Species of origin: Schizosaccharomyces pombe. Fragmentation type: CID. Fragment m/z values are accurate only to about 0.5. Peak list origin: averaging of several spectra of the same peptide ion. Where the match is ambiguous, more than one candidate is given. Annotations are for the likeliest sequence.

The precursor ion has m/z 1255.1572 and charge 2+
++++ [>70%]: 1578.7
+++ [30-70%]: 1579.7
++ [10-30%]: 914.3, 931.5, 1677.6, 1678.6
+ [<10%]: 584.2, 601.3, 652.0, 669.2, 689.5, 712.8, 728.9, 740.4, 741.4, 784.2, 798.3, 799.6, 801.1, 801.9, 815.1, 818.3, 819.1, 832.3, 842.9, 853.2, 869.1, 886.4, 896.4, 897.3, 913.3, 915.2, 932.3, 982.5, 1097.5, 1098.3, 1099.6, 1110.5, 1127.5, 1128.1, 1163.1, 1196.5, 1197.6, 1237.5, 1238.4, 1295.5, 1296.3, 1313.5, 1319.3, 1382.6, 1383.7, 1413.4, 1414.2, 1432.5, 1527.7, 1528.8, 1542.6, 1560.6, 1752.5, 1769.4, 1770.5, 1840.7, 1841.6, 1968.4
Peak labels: 740.4 -> y6, 853.2 -> y7, 982.5 -> y8, 1097.5 -> y9, 1382.6 -> y12, 1578.7 -> y14, 1677.6 -> y15, 1840.7 -> y16, 1163.1 -> y20 2+, 832.3 -> b7, 931.5 -> b8, 1127.5 -> b10, 1313.5 -> b12, 1527.7 -> b14, 1560.6 -> y14-H2O, 815.1 -> b7-NH3, 913.3 -> b8-H2O, 914.3 -> b8-NH3, 741.4 -> y6 isotope, 915.2 -> b8-NH3 isotope, 1098.3 -> y9 isotope, 1383.7 -> y12 isotope, 1528.8 -> b14 isotope, 1579.7 -> y14 isotope, 1678.6 -> y15 isotope, 1841.6 -> y16 isotope
Interpretation: LAELNQYVPVSVVDELSTEYLK
Confidence in the match: very strong
Modifications: none
Calculated mass: 2508.2999 Da
From protein: Ubiquitin-activating enzyme E1 1 (ptr3, O94609)
Protein positions: 100-121